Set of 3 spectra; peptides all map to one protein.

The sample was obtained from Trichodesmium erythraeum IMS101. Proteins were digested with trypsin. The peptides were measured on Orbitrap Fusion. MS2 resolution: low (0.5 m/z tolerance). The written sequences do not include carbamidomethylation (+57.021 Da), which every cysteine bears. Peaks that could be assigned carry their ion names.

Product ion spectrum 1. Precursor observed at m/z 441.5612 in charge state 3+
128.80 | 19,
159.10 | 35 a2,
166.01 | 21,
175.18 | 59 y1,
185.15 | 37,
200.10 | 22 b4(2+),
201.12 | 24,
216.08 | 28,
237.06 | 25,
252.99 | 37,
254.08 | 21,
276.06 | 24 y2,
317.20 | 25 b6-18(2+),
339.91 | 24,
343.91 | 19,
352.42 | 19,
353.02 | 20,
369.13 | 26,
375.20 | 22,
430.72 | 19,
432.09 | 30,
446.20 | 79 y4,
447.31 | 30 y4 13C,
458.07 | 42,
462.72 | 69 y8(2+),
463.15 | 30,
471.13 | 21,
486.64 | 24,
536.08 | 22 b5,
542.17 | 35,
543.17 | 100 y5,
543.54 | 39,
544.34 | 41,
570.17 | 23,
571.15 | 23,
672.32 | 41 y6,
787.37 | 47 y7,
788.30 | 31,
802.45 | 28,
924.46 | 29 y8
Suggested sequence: DAIVHDEPGITR
Conf.: high

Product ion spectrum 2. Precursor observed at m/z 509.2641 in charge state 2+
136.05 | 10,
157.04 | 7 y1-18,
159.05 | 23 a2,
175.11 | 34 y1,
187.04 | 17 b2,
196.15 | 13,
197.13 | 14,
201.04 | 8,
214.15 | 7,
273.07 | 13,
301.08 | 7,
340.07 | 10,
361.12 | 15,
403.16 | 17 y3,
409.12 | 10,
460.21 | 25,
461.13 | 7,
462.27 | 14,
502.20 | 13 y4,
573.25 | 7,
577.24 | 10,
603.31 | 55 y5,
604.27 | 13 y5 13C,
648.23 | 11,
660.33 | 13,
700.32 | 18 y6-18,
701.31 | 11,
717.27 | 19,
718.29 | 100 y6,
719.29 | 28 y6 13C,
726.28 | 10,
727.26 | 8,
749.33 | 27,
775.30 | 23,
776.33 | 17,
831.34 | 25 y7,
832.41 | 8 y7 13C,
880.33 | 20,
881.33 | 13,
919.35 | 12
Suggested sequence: DAIDTVVER
Conf.: high

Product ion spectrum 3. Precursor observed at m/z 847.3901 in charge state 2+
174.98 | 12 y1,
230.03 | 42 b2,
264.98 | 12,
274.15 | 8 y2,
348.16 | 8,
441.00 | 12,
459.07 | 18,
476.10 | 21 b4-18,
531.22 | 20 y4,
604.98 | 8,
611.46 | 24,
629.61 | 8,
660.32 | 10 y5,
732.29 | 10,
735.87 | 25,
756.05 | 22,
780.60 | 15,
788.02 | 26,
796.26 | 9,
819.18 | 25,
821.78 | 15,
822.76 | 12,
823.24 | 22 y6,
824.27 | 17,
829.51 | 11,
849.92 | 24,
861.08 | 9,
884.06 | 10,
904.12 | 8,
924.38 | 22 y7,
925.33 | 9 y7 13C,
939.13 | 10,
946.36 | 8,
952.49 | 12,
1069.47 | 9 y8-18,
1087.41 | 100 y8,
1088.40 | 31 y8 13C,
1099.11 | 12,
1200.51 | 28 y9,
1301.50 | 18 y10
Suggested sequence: DNYTIYTYEQEVR
Conf.: high

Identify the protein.
GTPase Der (der, Q119L7).

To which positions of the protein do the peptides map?
DAIVHDEPGITR (28-39), DAIDTVVER (213-221), DNYTIYTYEQEVR (303-315).

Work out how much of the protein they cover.
34 of its 453 residues (8%).